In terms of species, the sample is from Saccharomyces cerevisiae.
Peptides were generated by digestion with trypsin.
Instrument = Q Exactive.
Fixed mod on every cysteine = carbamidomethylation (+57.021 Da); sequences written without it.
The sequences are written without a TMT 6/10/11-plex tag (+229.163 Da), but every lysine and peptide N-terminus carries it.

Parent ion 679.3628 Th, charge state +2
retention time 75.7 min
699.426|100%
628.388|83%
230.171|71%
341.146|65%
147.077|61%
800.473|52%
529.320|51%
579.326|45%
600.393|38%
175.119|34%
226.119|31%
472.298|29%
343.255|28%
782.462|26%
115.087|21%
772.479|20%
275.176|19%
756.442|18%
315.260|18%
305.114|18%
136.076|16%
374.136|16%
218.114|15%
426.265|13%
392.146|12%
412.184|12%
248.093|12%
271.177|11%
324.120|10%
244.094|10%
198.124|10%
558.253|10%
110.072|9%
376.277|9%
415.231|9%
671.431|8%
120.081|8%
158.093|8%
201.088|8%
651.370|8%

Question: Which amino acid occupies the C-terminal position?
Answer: Glutamine, symbol Q.

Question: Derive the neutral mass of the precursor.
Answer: From (m/z − 1.00728) × 2 we get 1356.711 Da.

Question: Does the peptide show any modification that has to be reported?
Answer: No modifications to list.

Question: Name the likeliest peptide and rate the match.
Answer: IEGVATPQDAQ
Confidence: firm

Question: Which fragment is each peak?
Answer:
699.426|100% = b5
628.388|83% = b4
230.171|71% = tag ion
341.146|65% = int(PQD)
147.077|61% = y1
800.473|52% = b6
529.320|51% = b3
579.326|45% = none
600.393|38% = a4
175.119|34% = none
226.119|31% = int(PQ)
472.298|29% = b2
343.255|28% = b1
782.462|26% = b6-H2O
115.087|21% = none
772.479|20% = a6
275.176|19% = none
756.442|18% = none
315.260|18% = a1
305.114|18% = none
136.076|16% = none
374.136|16% = none
218.114|15% = y2
426.265|13% = none
392.146|12% = none
412.184|12% = int(PQDA)
248.093|12% = none
271.177|11% = none
324.120|10% = none
244.094|10% = int(QD)
198.124|10% = int(PQ-CO)
558.253|10% = y5
110.072|9% = none
376.277|9% = none
415.231|9% = none
671.431|8% = a5
120.081|8% = none
158.093|8% = none
201.088|8% = y2-NH3
651.370|8% = none

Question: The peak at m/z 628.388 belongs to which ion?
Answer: At m/z 628.388: b4, corresponding to the first 4 residues (IEGV), charge 1+.

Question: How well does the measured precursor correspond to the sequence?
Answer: Referenced to the computed m/z of 679.3617, the error is +1.7 ppm.

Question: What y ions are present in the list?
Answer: y1, y2 and y5.

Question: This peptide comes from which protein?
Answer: Large ribosomal subunit protein eL33A (RPL33A, P05744), residues 32 to 42.